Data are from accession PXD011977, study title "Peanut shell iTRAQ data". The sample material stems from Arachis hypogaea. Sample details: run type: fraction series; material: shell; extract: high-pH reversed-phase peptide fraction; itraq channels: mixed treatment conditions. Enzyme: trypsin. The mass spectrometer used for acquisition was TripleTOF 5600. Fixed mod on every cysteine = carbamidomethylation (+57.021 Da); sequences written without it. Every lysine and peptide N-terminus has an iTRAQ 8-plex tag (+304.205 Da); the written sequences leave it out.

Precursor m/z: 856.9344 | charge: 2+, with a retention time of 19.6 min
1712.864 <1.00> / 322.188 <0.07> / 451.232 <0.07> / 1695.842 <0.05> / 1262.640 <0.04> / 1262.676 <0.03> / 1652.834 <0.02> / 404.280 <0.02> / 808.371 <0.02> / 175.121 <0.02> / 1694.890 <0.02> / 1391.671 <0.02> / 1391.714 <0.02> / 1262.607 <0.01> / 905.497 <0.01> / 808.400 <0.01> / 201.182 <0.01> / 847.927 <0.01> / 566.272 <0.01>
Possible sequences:
1) VTERDLEDEFR 0.99
Elemental formula: C66[13C]7H117N20[15N]O26 | Precursor mass error: -8.2 ppm | Intensity explained: 87% | Bond coverage: 5 of 10 | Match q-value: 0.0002 | Observed mass: 1711.854 Da | Residues the ladder does not order: T2-D5, L6-D8
Labelled peaks: y1 at 175.121; y2 at 322.188; b1 at 404.280; y3 at 451.232; y6 at 808.371; precursor-18(2+) at 847.927; b5 at 905.497; b8 at 1262.640; b9 at 1391.714; precursor at 1712.864